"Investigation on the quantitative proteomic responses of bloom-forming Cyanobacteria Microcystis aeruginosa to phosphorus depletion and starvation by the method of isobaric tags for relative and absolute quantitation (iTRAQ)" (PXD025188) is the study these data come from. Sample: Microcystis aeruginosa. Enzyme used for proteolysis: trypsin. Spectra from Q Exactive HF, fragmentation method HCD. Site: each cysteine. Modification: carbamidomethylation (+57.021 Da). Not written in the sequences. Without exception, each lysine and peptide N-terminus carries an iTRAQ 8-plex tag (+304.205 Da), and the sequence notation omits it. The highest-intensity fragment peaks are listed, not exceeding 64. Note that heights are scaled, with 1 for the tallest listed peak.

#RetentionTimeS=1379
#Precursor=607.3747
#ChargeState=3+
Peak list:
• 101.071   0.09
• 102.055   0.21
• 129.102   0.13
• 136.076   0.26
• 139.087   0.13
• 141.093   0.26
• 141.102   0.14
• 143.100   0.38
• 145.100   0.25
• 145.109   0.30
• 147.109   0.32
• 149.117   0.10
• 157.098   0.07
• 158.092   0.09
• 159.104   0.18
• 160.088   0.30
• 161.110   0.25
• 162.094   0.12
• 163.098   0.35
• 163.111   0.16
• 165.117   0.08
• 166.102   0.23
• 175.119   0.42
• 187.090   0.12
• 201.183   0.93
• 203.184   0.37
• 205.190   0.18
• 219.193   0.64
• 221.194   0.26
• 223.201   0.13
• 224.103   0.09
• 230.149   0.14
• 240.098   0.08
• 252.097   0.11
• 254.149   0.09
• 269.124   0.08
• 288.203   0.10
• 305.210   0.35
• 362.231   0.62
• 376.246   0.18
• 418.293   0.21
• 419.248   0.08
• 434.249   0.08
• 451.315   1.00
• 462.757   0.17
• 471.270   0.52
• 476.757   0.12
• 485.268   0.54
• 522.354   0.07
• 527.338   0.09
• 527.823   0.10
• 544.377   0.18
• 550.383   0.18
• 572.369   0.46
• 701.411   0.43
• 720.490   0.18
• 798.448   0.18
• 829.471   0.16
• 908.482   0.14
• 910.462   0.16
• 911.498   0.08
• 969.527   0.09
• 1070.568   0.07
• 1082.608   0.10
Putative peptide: GPIEQTGLIGVK (99%)
Theoretical neutral mass: 1819.1029 Da; Mass error: -0.3 ppm; Backbone bonds with an ion: 7 of 11; Source protein: Allophycocyanin-B (apcD, B0JUJ7); Precursor neutral mass: 1819.102 Da
Peak identities:
- y1, 451.32
- b1, 362.23
- b3, 572.37
- b4, 701.41
- whole tag, 305.21
- imm E, 102.06
- a3, 544.38
- y4, 720.49
- y2, 550.38
- b5, 829.47
- b8-H2O, 1082.61
- imm Q, 101.07
- b7-H2O, 969.53